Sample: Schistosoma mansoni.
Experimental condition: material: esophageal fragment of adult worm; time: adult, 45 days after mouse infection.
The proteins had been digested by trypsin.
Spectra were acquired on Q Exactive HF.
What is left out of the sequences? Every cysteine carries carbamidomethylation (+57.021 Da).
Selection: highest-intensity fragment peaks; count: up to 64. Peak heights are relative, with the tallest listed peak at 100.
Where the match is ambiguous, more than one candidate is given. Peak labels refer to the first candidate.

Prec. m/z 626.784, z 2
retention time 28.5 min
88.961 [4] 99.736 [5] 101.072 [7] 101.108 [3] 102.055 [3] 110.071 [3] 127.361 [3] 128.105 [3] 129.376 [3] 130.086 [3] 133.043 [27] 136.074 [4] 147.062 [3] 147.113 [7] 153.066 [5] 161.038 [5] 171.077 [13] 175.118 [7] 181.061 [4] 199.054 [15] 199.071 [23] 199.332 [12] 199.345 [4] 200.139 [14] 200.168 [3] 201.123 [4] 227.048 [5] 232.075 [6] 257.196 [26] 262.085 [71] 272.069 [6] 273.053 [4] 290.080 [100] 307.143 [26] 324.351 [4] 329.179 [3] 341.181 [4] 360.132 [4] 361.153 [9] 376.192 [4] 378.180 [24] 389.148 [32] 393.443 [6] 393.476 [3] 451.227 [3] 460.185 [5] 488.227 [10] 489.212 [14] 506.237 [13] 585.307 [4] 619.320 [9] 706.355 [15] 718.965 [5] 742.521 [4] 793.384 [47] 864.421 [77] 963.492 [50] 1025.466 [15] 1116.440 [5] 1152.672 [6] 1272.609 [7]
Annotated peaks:
147.113  y1 +K
307.143  y2 +C
378.180  y3 +A
506.237  y4 +Q
619.320  y5 +I
706.355  y6 +S
793.384  y7 +S
864.421  y8 +A
963.492  y9 +V
290.080  b2 +CE
389.148  b3 +V
460.185  b4 +A
130.086  y1-NH3
488.227  y4-H2O
489.212  y4-NH3
272.069  b2-H2O
133.043  a1
262.085  a2
361.153  a3
201.123  internal SI
232.075  internal AC
329.179  internal SIQ
360.132  internal QAC
101.072  imm. Q
101.108  imm. K
102.055  imm. E
Candidate peptides:
#1 CEVASSIQACK (99%)
Modified residues: only the fixed ones; Formula: C49H85N15O19S2; From protein: Calcium-transporting ATPase (SMA1, Q27779); Neutral mass: 1251.553 Da